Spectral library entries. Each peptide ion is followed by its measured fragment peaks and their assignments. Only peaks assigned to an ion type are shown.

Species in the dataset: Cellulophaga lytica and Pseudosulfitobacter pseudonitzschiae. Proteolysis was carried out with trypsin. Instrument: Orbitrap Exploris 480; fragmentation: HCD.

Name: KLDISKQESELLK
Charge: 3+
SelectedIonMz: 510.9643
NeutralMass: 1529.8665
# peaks
129.102 1.00 y1-H2O, 130.086 0.21 y1-NH3, 147.113 0.38 y1, 242.187 0.07 b2, 260.196 0.15 y2
330.167 0.08 internal SEL, 357.214 0.07 b3, 373.282 0.09 y3, 398.245 0.07 b7-H2O++, 414.728 0.11 y7-H2O++
470.297 0.09 b4, 487.781 0.08 y8++, 505.288 0.61 prec-NH3+++, 531.294 0.14 y9++, 557.328 0.09 b5
571.296 0.07 b10-NH3++, 579.804 0.12 b10++, 587.842 0.13 y10++, 589.354 0.23 y5, 627.836 0.09 b11-NH3++
636.343 0.16 b11++, 636.836 0.13 y11-NH3++, 645.352 0.52 y11++, 685.422 0.19 b6, 692.892 0.09 b12++
693.387 0.12 y12-NH3++, 701.895 0.55 y12++, 718.399 0.32 y6, 829.438 0.14 y7-NH3, 846.459 0.27 y7
1061.584 0.16 y9
END
Reliability: 0.99

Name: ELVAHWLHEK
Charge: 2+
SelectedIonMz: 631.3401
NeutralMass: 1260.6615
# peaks
102.055 0.13 a1, 110.071 0.41 imm H, 129.102 0.51 y1-H2O, 130.086 0.17 y1-NH3, 147.113 0.32 y1
215.139 0.70 a2, 243.134 0.71 b2, 258.145 0.35 y2-H2O, 276.156 0.28 y2, 324.191 0.13 b3-H2O
342.203 0.18 b3, 413.215 0.41 y3, 425.223 0.34 y6++, 460.742 0.35 y7++, 484.762 0.11 b8-H2O++
493.764 0.14 b8++, 510.276 0.53 y8++, 526.299 0.31 y4, 532.294 0.13 b5-H2O, 549.276 0.11 b9-H2O++
550.299 0.19 b5, 558.289 0.19 b9++, 566.817 0.19 y9++, 622.333 1.00 prec-H2O++, 712.379 0.58 y5
718.368 0.10 b6-H2O, 736.378 0.19 b6, 849.444 0.87 y6, 920.475 0.80 y7, 968.512 0.11 b8-H2O
986.522 0.18 b8, 1019.543 0.45 y8, 1115.565 0.12 b9
END
Reliability: 0.99

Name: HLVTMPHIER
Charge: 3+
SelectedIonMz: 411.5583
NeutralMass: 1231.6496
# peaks
104.053 0.26 imm M, 110.071 1.00 imm H, 173.129 0.04 internal VT-CO, 175.119 0.16 y1, 183.113 0.04 internal VT-H2O
185.165 0.14 internal LV-CO, 201.124 0.06 internal VT, 207.124 0.04 internal PH-CO, 213.159 0.08 internal LV, 223.155 0.39 a2
235.119 0.09 internal PH, 243.135 0.02 internal IE, 251.150 0.38 b2, 277.656 0.22 y4++, 296.196 0.03 internal LVT-H2O
304.161 0.11 y2, 314.208 0.09 internal LVT, 326.182 0.59 y5++, 332.208 0.07 b3-H2O, 350.219 0.08 b3
391.702 0.08 y6++, 408.714 0.05 b7++, 417.246 0.48 y3, 433.257 0.19 b4-H2O, 442.227 0.08 y7++
451.267 0.21 b4, 483.247 0.03 y8-NH3++, 491.760 0.11 y8++, 537.281 0.03 y4-NH3, 548.303 0.04 y9++
554.305 0.44 y4, 564.296 0.12 b5-H2O, 582.308 0.19 b5, 634.330 0.04 y5-NH3, 651.358 0.87 y5
679.363 0.04 b6, 782.399 0.14 y6, 883.446 0.29 y7, 982.520 0.03 y8
END
Reliability: 0.99

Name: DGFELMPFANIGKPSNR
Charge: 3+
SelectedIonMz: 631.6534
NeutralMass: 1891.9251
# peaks
104.053 0.03 imm M, 120.081 0.56 imm F, 173.056 0.02 b2, 177.102 0.02 internal GF-CO, 205.098 0.02 internal GF
215.140 0.02 internal EL-CO, 217.135 0.10 internal PF-CO, 243.134 0.06 internal EL, 245.129 0.05 internal PF, 249.124 0.03 internal FE-CO
277.119 0.08 internal FE, 292.129 0.02 a3, 302.112 0.02 b3-H2O, 316.167 0.05 internal PFA, 320.124 0.13 b3
334.141 0.03 internal GFE, 376.166 0.03 internal MPF, 390.202 0.03 internal FEL, 421.171 0.02 a4, 430.208 0.07 internal PFAN
431.156 0.02 b4-H2O, 443.249 0.02 y8++, 449.167 0.13 b4, 473.246 0.24 y4, 478.767 0.08 y9++
534.256 0.03 a5, 543.292 0.05 y10-H2O++, 552.303 0.08 y10++, 562.248 0.05 b5, 591.821 0.02 y11-H2O++
592.317 0.06 y11-NH3++, 600.828 1.00 y11++, 657.840 0.04 y12-NH3++, 658.362 0.30 y6, 666.349 0.38 y12++
693.291 0.01 b6, 722.891 0.10 y13++, 771.444 0.08 y7, 778.403 0.04 y14-H2O++, 787.411 0.07 y14++
868.458 0.01 y8-NH3, 885.490 0.11 y8, 939.501 0.03 y9-NH3, 956.529 0.13 y9, 1103.592 0.07 y10
1200.647 0.15 y11
END
Reliability: 0.99